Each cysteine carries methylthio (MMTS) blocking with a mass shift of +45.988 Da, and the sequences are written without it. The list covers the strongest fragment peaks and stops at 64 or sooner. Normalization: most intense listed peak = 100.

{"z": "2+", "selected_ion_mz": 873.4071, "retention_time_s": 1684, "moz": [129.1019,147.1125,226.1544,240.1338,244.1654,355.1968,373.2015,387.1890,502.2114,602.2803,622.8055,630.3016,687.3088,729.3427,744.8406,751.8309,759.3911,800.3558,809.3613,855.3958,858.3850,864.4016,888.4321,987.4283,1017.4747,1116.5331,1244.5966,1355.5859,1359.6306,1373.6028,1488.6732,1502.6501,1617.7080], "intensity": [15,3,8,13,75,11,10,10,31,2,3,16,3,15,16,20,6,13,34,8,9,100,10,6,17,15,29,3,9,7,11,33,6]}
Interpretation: KEEDGAVEEEKEEPK
ID confidence: 0.99
Formula: C72H116N18O32
Backbone bonds with an ion: 11 of 14
Precursor neutral mass: 1744.800 Da
Marked peaks: y1-H2O at 129.1019, y1 at 147.1125, y2-H2O at 226.1544, b2-H2O at 240.1338, y2 at 244.1654, y3-H2O at 355.1968, b3 at 387.1890, b4 at 502.2114, y11++ at 622.8055, b12++ at 687.3088, b7 at 729.3427, y13++ at 744.8406, b13++ at 751.8309, y6 at 759.3911, b14++ at 800.3558, y14++ at 809.3613, b8 at 858.3850, prec-H2O++ at 864.4016, y7 at 888.4321, b9 at 987.4283, y8 at 1017.4747, y9 at 1116.5331, y11 at 1244.5966, b12-H2O at 1355.5859, y12 at 1359.6306, b12 at 1373.6028, y13 at 1488.6732, b13 at 1502.6501, y14 at 1617.7080

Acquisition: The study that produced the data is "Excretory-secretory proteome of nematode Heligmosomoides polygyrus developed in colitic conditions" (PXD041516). The origin of the sample is Heligmosomoides polygyrus bakeri. Conditions of this sample: material: excretory-secretory products; time: L4 stage (6 days post infection). The protein sample was treated with trypsin for digestion. Tandem mass spectra were obtained on LTQ Orbitrap Elite.